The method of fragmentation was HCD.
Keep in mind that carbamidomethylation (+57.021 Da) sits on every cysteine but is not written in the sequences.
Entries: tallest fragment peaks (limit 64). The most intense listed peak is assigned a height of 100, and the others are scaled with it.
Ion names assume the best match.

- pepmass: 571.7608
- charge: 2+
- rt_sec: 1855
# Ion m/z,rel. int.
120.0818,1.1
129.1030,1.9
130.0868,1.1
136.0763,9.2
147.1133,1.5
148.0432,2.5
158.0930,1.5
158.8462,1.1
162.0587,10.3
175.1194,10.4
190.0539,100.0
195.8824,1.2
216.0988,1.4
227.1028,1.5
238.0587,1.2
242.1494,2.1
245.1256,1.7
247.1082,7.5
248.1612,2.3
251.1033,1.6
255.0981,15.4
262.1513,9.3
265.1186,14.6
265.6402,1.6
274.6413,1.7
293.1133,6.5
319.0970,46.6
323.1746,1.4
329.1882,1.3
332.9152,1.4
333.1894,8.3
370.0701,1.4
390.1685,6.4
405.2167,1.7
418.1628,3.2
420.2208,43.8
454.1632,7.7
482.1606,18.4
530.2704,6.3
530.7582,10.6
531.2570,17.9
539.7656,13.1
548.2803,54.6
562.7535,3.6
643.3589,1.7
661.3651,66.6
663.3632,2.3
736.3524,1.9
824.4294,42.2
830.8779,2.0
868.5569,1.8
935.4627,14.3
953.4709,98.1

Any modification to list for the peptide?
Yes, as follows: acetylation on the N-terminus and oxidation on M1.

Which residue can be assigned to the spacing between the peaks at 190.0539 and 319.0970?
Delta = 129.0431; match: glutamate (E) (residue mass 129.0426).

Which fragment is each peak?
mz,ion
175.1194,y1
262.1513,y2
333.1894,y3
420.2208,y4
548.2803,y5
274.6413,y5^2
661.3651,y6
824.4294,y7
953.4709,y8
190.0539,b1
319.0970,b2
482.1606,b3
158.0930,y1-NH3
245.1256,y2-NH3
530.2704,y5-H2O
531.2570,y5-NH3
265.6402,y5-H2O^2
643.3589,y6-H2O
935.4627,y8-H2O
255.0981,b2-CH4SO
418.1628,b3-CH4SO
162.0587,a1
454.1632,a3
539.7656,p-CH4SO^2
562.7535,p-H2O^2
216.0988,internal QS
242.1494,internal LQ
265.1186,internal EY-CO
293.1133,internal EY
405.2167,internal YLQ
136.0763,imm. Y

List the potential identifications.
(+42.01)-M(+15.99)EYLQSASR
Confidence in the match: 0.99